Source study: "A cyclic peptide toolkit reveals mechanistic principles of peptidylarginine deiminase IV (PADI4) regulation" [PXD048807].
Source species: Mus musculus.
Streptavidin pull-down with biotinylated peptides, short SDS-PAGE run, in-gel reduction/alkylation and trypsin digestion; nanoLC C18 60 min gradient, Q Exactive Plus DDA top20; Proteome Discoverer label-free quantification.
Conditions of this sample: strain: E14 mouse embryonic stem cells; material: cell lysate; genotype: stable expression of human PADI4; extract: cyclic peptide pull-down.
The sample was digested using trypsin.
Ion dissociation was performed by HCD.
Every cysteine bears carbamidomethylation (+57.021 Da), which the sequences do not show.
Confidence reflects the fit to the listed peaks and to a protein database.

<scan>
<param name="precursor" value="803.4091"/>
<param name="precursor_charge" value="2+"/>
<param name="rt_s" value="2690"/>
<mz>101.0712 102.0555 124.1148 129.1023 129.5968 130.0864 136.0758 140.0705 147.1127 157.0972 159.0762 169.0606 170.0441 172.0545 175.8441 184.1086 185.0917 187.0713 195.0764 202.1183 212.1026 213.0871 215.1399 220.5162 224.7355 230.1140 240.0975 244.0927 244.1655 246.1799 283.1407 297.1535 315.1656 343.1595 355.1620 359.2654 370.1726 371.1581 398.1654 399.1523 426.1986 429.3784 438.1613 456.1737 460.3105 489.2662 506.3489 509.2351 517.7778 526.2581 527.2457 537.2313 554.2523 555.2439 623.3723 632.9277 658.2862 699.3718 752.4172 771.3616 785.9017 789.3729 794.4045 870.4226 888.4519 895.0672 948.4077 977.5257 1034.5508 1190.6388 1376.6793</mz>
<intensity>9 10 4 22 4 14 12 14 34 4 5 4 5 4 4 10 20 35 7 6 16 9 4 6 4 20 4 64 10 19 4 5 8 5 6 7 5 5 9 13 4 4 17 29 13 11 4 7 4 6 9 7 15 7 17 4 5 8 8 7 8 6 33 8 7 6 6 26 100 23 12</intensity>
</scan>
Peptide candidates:
- QTGEGVGPQEYTLVK | 99%
Formula: C70H112N18O25 | Monoisotopic mass: 1604.8046 Da | Share of listed intensity explained: 71% | Bonds covered: 10 of 14 | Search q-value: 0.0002 | Protein match: Leucine--tRNA ligase, cytoplasmic (Lars1, Q8BMJ2) | Taxon: Mus musculus | Measured neutral mass: 1604.804 Da | Order not fixed by the main ion series: Q1-T2, G3-E4, G5-V6, P8-Q9
Ion assignments:
147.1127  y1
246.1799  y2
359.2654  y3
460.3105  y4
623.3723  y5
752.4172  y6
977.5257  y8
489.2662  y8++
1034.5508  y9
517.7778  y9++
1190.6388  y11
230.1140  b2
129.1023  y1-H2O
130.0864  y1-NH3
212.1026  b2-H2O
213.0871  b2-NH3
398.1654  b4-H2O
399.1523  b4-NH3
456.1737  b5-NH3
554.2523  b6-H2O
555.2439  b6-NH3
101.0712  a1
202.1183  a2
794.4045  parent-H2O++
157.0972  int(GV)
159.0762  int(TG)
169.0606  int(GE-H2O)
187.0713  int(GE)
215.1399  int(TL)
244.0927  int(GEG)
283.1407  int(GPQ)
343.1595  int(GEGV)
355.1620  int(PQE)
102.0555  imm. E
136.0758  imm. Y